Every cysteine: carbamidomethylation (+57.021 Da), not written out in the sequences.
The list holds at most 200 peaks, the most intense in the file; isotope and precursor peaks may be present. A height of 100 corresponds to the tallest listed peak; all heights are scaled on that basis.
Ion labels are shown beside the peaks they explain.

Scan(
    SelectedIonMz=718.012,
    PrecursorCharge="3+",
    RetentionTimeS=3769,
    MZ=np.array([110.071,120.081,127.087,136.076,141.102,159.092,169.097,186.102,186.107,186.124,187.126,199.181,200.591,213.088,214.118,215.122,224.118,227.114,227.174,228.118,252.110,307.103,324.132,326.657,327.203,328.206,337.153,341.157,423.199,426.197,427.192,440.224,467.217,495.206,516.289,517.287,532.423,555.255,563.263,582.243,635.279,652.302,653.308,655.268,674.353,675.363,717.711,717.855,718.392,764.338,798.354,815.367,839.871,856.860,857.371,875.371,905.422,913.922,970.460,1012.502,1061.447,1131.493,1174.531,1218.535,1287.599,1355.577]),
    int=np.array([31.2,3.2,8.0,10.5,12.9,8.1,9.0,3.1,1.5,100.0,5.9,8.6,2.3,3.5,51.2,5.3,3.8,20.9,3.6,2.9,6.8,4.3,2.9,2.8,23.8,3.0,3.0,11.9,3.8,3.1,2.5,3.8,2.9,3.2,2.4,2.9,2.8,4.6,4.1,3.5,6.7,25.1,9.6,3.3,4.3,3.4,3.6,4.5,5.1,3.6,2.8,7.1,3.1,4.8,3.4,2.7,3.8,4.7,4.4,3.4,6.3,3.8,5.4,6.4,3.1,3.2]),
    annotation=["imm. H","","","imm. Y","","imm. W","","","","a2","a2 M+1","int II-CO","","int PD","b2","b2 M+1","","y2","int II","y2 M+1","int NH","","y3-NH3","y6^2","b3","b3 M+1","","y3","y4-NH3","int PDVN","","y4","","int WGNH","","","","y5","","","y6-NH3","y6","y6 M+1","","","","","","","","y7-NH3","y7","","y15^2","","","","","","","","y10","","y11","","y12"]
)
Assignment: NVIIWGNHSSTQYPDVNHA (near certain, 99%)
Chemical formula: C95H138N28O30
Calculated monoisotopic mass: 2151.0134 Da
Explained intensity: 74%
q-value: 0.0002
Protein match: Malate dehydrogenase, cytoplasmic (MDH1, P40925)
Position in protein: 180-198
Taxon: Homo sapiens
Neutral mass: 2151.014 Da
Order taken from the database: N1-V2, W5-N7, S10-Q12, H18-A19

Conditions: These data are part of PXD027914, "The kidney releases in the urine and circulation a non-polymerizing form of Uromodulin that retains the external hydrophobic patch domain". The sample material stems from Homo sapiens. The sample was digested using trypsin. The peptide ions were fragmented by HCD.